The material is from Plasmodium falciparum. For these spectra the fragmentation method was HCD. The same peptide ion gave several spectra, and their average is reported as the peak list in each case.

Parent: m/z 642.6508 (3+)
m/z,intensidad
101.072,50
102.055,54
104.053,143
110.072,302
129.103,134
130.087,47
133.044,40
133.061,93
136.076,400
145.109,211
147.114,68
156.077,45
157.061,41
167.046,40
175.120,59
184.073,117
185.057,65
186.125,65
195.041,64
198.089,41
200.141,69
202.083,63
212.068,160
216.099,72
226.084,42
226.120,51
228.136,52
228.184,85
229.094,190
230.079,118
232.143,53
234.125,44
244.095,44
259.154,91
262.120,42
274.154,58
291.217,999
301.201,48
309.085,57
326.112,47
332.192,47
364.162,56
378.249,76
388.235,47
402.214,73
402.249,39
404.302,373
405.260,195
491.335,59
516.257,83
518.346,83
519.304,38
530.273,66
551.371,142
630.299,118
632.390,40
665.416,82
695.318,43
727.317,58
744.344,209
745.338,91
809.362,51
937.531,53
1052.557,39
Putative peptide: [+144.1021]-EQNNNMNGGGTNFIK[+144.1021] 99%
Modified residues: an iTRAQ 4-plex tag on the N-terminus and an iTRAQ 4-plex tag on K15; Calculated monoisotopic mass: 1924.9305 Da; Share of listed intensity explained: 47%; Cleavages seen: 10 of 14
Peak annotations: 101.07 is Imm-Q | 102.06 is Imm-E | 104.05 is Imm-M | 145.11 is whole tag | 198.09 is internal-GGT-H2O | 216.10 is internal-GGT | 229.09 is internal-NGG | 274.15 is b1 | 291.22 is y1 | 402.21 is b2 | 404.30 is y2 | 516.26 is b3 | 551.37 is y3 | 630.30 is b4 | 665.42 is y4 | 727.32 is b5-NH3 | 744.34 is b5 | 745.34 is b5 isotope | 937.53 is y8